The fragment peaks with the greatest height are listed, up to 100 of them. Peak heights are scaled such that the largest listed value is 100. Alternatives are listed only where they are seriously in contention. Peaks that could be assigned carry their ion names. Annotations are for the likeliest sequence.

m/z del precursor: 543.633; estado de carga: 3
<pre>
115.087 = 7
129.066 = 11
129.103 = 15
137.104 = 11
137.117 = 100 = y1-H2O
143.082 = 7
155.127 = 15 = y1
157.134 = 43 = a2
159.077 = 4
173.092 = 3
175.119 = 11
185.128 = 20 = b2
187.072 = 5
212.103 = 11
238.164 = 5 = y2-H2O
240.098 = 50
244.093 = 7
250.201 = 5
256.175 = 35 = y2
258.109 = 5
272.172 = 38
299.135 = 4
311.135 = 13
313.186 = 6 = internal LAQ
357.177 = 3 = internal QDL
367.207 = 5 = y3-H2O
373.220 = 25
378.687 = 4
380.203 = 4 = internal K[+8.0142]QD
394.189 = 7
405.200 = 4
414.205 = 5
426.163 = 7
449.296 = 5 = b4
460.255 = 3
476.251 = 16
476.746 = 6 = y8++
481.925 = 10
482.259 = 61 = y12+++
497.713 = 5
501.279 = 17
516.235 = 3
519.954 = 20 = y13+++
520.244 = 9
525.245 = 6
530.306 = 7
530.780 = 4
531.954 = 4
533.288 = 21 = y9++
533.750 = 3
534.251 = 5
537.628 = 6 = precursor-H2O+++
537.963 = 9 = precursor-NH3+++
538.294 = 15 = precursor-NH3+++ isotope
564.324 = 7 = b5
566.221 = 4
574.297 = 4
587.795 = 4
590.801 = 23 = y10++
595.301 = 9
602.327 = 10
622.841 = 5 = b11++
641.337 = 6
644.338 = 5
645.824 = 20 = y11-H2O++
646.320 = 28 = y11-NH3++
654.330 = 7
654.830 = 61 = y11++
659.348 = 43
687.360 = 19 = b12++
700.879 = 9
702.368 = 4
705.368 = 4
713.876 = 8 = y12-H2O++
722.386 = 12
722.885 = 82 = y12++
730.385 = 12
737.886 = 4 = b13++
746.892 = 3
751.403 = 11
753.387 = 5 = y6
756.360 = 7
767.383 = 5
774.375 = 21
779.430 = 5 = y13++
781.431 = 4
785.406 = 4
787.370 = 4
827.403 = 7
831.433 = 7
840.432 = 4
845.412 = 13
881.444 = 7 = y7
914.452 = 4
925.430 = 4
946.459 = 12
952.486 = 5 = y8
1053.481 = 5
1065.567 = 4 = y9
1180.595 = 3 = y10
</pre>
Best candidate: ALK[+8.0142]QDLAQSR[+10.0083]DETK[+8.0142]
Probability correct: 99%
Modifications: a heavy SILAC label on K3, a heavy SILAC label on R10 and a heavy SILAC label on K14
Formula: C48[13C]18H115N13[15N]8O25
Cleavages seen: 11 of 13
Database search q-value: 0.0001
Precursor neutral mass: 1627.877 Da
Order not fixed by the main ion series: S9-D11

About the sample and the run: Species: Drosophila melanogaster. Sample conditions: strain: S2R+; material: cells; silac mix: Hakai knockdown (heavy) vs lacZ control knockdown (light), forward. Protein digestion was performed with trypsin. MS/MS on Q Exactive Plus, fragmentation by HCD.